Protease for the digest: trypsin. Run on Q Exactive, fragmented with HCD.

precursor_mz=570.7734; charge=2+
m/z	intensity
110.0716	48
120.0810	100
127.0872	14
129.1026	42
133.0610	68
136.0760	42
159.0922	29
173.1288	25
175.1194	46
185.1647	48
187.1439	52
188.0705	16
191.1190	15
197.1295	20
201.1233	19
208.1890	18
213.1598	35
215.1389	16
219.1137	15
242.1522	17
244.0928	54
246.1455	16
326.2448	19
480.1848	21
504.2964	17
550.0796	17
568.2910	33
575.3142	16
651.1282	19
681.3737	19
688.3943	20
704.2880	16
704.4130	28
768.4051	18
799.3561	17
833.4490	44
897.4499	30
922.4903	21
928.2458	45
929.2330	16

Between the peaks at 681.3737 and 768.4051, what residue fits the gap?
gap=87.0314; residue=serine (S); residue mass=87.0320

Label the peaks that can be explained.
120.0810 = F immonium | 244.0928 = b2 | 175.1194 = y1 | 833.4490 = y7-CH4SO | 568.2910 = y4 | 897.4499 = y7 | 704.4130 = y6-CH4SO | 681.3737 = y5 | 768.4051 = y6 | 504.2964 = y4-CH4SO

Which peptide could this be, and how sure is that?
DQESLFM(ox)VR
Probability correct: 0.99

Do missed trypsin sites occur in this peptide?
No missed cleavages.

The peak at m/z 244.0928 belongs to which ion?
That's b2 at m/z 244.0928, in other words the first 2 residues (DQ), charge 1+.

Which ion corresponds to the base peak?
At m/z 120.0810: F immonium, corresponding to the immonium ion of phenylalanine.